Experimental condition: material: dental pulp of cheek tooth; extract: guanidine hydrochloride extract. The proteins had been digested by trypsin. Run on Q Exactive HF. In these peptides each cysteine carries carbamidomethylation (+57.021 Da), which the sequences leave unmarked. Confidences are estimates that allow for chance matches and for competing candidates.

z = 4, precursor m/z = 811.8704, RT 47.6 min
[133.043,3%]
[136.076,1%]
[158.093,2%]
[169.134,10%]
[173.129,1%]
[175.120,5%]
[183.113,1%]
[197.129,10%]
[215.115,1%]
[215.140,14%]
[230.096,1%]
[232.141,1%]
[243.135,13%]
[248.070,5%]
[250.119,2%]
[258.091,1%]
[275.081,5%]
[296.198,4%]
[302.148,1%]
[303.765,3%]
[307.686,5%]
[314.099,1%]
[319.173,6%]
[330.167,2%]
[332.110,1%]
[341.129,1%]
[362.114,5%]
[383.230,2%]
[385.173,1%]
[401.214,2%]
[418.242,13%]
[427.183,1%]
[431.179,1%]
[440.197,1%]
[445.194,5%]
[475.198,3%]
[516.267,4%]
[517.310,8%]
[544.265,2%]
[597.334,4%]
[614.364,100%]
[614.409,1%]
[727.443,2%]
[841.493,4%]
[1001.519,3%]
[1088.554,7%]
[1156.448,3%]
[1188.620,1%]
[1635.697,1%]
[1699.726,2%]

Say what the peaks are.
175.120: y1, 232.141: y2, 319.173: y3, 418.242: y4, 517.310: y5, 614.364: y6, 307.686: y6++, 727.443: y7, 841.493: y8, 1001.519: y9, 1088.554: y10, 243.135: b2, 330.167: b3, 445.194: b4, 544.265: b5, 158.093: y1-NH3, 215.115: y2-NH3, 302.148: y3-NH3, 401.214: y4-NH3, 597.334: y6-NH3, 427.183: b4-H2O, 215.140: a2, 516.267: a5, 169.134: int PV-CO, 197.129: int PV, 230.096: int PC-CO, 248.070: int SC, 258.091: int PC, 275.081: int CN, 296.198: int PVV, 314.099: int ESD-H2O, 332.110: int ESD, 362.114: int SCN, 383.230: int PVVS, 431.179: int ESDV, 475.198: int SCNI, 133.043: imm. C(cam), 136.076: imm. Y

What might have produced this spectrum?
LESDVSAQM[Oxidation]EYCRNPCTVSCNIPVVSGR (99%)

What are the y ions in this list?
y1, y2, y3, y4, y5, y6, y7, y8, y9 and y10.

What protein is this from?
Fibrinogen beta chain (FGB, F6PH38), residues 216 to 243.

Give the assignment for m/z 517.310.
m/z 517.310: y5, the last 5 residues (VVSGR), charge 1+.